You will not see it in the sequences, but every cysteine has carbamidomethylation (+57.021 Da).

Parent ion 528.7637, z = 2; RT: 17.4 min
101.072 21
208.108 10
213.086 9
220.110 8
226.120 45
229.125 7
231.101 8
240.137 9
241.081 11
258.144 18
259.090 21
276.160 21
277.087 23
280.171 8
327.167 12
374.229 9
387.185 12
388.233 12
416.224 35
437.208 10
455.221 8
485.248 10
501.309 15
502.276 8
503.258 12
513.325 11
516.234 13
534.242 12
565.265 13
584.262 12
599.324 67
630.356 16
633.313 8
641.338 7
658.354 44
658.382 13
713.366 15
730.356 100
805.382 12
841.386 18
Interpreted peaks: 276.16 (y2 +EK), 534.24 (y4 +EE), 633.31 (y5 +V), 730.36 (y6 +P), 327.17 (b3 +TPQ), 258.14 (y2-18), 387.19 (y3-18), 516.23 (y4-18), 841.39 (y7-17), 584.26 (PVEEE internal), 101.07 (imm Q)
Putative IDs:
1. TPQPVEEEK - 98%
PTMs: none
Elemental formula: C45H73N11O18
Monoisotopic mass: 1055.5135 Da
Error: -0.6 ppm
Intensity explained: 34%
Backbone bonds with an ion: 4 of 8
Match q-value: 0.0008
Residues whose order the peaks leave open: T1-Q3, E8-K9

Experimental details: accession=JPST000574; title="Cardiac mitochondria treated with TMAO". Sample from Mus musculus. Sample conditions: run type: fraction series; material: cardiac mitochondria; extract: SDS-PAGE in-gel tryptic digest. Protein digestion was performed with trypsin. Instrument used: TripleTOF 5600.